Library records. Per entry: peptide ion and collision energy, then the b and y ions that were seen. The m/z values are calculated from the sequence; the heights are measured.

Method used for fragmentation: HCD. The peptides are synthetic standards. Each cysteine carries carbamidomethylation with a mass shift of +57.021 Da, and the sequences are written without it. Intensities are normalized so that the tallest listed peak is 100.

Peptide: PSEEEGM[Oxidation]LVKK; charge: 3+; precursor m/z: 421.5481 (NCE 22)
147.113 12 y1
185.092 10 b2
244.184 4 y4++
275.208 9 y2
314.135 3 b3
317.701 7 y5++
346.212 20 y6++
374.276 13 y3
410.733 8 y7++
443.177 11 b4
475.255 8 y8++
487.360 22 y4
539.776 24 y9++
558.766 1 b10++
572.220 8 b5
583.292 100 y10++
629.241 13 b6
634.396 3 y5
691.417 5 y6
776.277 6 b7
820.460 2 y7
889.361 3 b8
949.502 2 y8
988.429 3 b9

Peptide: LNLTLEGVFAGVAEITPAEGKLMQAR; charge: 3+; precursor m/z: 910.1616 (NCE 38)
175.119 48 y1
228.134 100 b2
246.156 6 y2
341.218 16 b3
442.266 10 b4
505.255 12 y4
550.798 13 y10++
601.322 8 y11++
618.339 12 y5
803.456 25 y7
932.498 7 y8
1003.535 9 y9
1100.588 90 y10
1201.636 43 y11
1314.720 22 y12
1443.762 17 y13
1514.800 29 y14
1670.889 11 y16
1741.927 5 y17

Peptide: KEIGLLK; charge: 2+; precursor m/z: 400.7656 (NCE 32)
147.113 100 y1
258.145 17 b2
260.197 64 y2
371.229 14 b3
373.281 12 y3
428.250 19 b4
430.302 52 y4
541.334 48 b5
543.386 71 y5
654.419 36 b6
672.429 98 y6

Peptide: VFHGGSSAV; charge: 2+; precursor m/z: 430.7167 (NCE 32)
118.086 100 y1
189.123 21 y2
247.144 1 b2
384.203 50 b3
441.224 12 b4
498.246 17 b5
585.278 18 b6
614.289 2 y7
672.310 27 b7
743.347 18 b8
761.358 2 y8

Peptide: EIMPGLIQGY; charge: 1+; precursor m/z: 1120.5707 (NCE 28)
182.081 1 y1
243.134 3 b2
367.161 6 y3
374.174 3 b3
480.245 5 y4
528.249 4 b5
641.333 18 b6
747.404 100 y7
754.417 16 b7
878.444 19 y8
882.475 8 b8
939.497 3 b9

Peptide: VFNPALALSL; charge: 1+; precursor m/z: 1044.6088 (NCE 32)
247.144 31 b2
361.187 74 b3
458.240 20 b4
529.277 75 b5
642.361 77 b6
684.429 59 y7
713.398 100 b7
826.482 29 b8
913.514 10 b9

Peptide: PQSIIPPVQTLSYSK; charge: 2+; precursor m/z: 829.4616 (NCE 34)
147.113 1 y1
226.119 35 b2
234.145 3 y2
313.151 34 b3
426.235 33 b4
484.240 4 y4
539.319 9 b5
560.306 4 y10++
597.324 3 y5
636.372 9 b6
698.372 5 y6
826.430 4 y7
925.499 2 y8
1022.552 8 y9
1119.604 100 y10
1232.688 10 y11
1345.773 2 y12
1432.805 5 y13

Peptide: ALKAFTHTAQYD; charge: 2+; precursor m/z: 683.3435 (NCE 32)
134.045 10 y1
185.128 43 b2
297.108 100 y2
384.261 51 b4
435.745 27 b8++
535.293 45 b10++
591.283 31 y10++
734.310 31 y6
769.436 20 b7
835.358 27 y7
870.483 21 b8
941.520 24 b9
982.427 27 y8
1053.464 72 y9
1069.579 36 b10
1181.559 33 y10

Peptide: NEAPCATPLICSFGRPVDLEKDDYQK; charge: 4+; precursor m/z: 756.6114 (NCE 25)
244.093 42 b2
315.130 30 b3
438.235 3 y3
690.670 1 y17+++
760.716 9 y19+++
794.398 3 y20+++
818.077 1 y21+++
871.421 4 y22+++
898.944 3 y15++
903.772 100 y23+++
927.451 19 y24+++
978.960 3 y16++
1035.502 1 y17++
1140.570 12 y19++
1191.094 3 y20++
1226.612 6 y21++
1306.628 3 y22++

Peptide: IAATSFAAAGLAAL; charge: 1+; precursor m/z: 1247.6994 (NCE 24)
515.319 4 y6
586.356 12 y7
591.314 8 b6
657.393 10 y8
662.351 23 b7
733.388 41 b8
804.425 56 b9
861.446 100 b10
891.493 3 y10
974.531 93 b11
992.541 1 y11
1045.568 90 b12
1063.578 2 y12
1116.605 53 b13

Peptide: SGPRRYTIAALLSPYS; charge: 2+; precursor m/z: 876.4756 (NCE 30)
269.113 17 y2
366.166 100 y3
398.215 7 b4
453.198 38 y4
501.778 6 b9++
537.296 21 b10++
593.838 47 b11++
650.380 61 b12++
693.896 91 b13++
742.423 9 b14++
750.403 8 y7
823.954 52 b15++
832.960 46 y15++
931.511 7 b8
1299.753 7 b12

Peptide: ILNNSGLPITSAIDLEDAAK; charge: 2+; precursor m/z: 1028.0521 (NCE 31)
147.113 2 y1
218.150 2 y2
227.175 8 b2
289.187 4 y3
341.218 6 b3
404.214 7 y4
455.261 3 b4
533.257 7 y5
542.293 3 b5
599.315 10 b6
646.341 16 y6
672.356 4 y13++
712.399 5 b7
761.368 15 y7
874.452 6 y8
945.489 6 y9
1032.521 10 y10
1133.568 19 y11
1246.652 3 y12
1343.705 100 y13
1456.789 4 y14
1513.811 10 y15
1600.843 4 y16
1714.886 2 y17